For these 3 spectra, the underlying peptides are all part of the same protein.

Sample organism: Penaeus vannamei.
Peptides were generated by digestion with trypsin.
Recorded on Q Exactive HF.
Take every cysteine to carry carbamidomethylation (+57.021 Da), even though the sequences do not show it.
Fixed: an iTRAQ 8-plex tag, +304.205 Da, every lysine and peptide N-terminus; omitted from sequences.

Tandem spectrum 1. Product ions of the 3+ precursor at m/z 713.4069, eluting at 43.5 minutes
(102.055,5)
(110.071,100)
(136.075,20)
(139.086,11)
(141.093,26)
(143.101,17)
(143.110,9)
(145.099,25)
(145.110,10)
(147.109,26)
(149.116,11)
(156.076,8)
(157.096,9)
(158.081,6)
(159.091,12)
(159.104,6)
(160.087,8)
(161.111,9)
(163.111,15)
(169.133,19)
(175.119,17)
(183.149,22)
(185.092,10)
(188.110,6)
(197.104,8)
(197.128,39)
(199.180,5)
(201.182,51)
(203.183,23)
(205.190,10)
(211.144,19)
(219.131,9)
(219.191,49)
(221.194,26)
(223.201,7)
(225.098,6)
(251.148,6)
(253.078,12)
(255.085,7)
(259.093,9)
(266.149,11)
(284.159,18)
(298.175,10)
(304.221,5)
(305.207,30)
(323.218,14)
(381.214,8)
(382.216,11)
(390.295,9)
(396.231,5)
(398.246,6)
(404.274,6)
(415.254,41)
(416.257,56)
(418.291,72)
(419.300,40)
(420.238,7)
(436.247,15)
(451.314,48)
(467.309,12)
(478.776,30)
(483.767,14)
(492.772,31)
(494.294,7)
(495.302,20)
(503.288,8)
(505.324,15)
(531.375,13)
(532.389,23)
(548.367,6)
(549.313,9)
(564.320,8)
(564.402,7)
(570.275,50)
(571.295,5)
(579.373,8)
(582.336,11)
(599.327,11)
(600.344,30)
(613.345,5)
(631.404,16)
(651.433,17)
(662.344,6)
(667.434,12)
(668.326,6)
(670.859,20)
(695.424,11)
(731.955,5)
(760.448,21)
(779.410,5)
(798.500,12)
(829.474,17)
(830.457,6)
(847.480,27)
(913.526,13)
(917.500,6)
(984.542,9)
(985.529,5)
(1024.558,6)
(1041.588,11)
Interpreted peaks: 451.314 y1, 564.402 y2, 651.433 y3, 798.500 y4, 913.526 y5, 1041.588 y6, 631.404 b3, 760.448 b4, 847.480 b5, 984.542 b6, 492.772 b6²⁺, 549.313 b7²⁺, 613.345 b8²⁺, 670.859 b9²⁺, 1024.558 y6-NH3, 829.474 b5-H2O, 830.457 b5-NH3, 483.767 b6-H2O²⁺, 662.344 b9-NH3²⁺, 102.055 imm E, 110.071 imm H
Proposed peptide: NLVESHIQDFSLK (98%)

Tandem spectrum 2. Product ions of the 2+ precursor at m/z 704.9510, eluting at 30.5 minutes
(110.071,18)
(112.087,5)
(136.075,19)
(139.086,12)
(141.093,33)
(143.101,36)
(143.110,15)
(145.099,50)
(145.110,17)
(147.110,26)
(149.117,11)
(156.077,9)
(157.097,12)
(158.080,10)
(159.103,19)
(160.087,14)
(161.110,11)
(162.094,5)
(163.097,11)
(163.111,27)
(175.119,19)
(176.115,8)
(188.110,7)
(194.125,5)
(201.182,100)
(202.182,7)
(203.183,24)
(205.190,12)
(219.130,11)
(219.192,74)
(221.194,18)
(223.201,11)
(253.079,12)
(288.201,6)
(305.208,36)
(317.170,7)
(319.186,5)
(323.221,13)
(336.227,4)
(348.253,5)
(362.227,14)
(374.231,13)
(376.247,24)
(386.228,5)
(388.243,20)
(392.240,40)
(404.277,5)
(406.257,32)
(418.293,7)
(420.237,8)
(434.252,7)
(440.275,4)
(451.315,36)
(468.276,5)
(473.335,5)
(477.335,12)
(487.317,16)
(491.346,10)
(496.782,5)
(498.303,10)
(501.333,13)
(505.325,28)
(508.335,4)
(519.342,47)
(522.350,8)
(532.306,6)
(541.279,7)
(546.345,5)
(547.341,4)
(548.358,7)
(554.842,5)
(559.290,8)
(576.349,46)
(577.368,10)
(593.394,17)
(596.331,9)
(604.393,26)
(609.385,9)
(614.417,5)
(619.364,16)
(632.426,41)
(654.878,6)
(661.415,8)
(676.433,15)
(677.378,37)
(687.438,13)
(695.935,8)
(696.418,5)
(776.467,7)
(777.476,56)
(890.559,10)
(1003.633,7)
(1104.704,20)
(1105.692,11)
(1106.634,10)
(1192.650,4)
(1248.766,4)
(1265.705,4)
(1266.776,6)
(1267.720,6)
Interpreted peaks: 451.315 y1, 522.350 y2, 609.385 y3, 777.476 y5, 890.559 y6, 1003.633 y7, 406.257 b1, 519.342 b2, 632.426 b3, 505.325 y2-NH3, 501.333 b2-H2O, 614.417 b3-H2O, 491.346 a2, 695.935 parent-H2O²⁺
Proposed peptide: TIIPASAK (98%)

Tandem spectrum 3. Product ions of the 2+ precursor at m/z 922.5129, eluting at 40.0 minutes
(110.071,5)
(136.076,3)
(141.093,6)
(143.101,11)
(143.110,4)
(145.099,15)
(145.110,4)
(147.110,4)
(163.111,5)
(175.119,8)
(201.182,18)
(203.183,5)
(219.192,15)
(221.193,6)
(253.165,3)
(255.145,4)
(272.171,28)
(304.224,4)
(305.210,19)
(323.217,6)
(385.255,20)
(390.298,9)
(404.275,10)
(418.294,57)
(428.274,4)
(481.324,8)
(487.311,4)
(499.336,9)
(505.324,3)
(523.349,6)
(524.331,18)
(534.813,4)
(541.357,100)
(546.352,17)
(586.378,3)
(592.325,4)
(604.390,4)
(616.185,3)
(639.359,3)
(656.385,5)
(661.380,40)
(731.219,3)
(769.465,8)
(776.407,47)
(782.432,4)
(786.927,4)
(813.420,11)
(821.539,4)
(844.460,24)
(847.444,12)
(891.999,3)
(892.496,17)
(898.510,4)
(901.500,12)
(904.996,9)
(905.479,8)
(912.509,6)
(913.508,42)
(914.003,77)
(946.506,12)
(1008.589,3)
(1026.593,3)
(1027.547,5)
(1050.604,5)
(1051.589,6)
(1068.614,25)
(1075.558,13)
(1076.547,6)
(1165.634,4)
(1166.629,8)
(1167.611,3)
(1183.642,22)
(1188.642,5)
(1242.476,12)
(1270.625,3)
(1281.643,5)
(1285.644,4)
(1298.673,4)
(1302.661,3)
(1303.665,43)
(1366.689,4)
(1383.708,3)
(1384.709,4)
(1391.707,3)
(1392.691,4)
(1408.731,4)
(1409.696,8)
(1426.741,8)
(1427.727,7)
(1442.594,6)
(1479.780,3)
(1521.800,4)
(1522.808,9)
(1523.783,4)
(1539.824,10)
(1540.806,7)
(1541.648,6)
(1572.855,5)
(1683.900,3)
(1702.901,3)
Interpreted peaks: 175.119 y1, 272.171 y2, 428.274 y3, 541.357 y4, 656.385 y5, 769.465 y6, 898.510 y7, 1068.614 y9, 534.813 y9²⁺, 1183.642 y10, 592.325 y10²⁺, 1298.673 y11, 1426.741 y12, 418.294 b1, 546.352 b2, 661.380 b3, 776.407 b4, 847.444 b5, 946.506 b6, 1075.558 b7, 1188.642 b8, 1303.665 b9, 1572.855 b11, 786.927 b11²⁺, 255.145 y2-NH3, 523.349 y4-H2O, 524.331 y4-NH3, 639.359 y5-NH3, 1050.604 y9-H2O, 1051.589 y9-NH3, 1165.634 y10-H2O, 1166.629 y10-NH3, 1281.643 y11-NH3, 1408.731 y12-H2O, 1409.696 y12-NH3, 1285.644 b9-H2O, 390.298 a1, 913.508 parent-H2O²⁺, 914.003 parent-NH3²⁺, 305.210 cleaved tag
Proposed peptide: IQDDAVELDLRPR (99%)

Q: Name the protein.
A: Dolichyl-diphosphooligosaccharide--protein glycosyltransferase subunit 1 (C7M84_024980, A0A3R7MHH3).

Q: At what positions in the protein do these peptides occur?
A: TIIPASAK (274-281), IQDDAVELDLRPR (299-311), NLVESHIQDFSLK (407-419).

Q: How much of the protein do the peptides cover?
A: 34 of 599 residues (6%).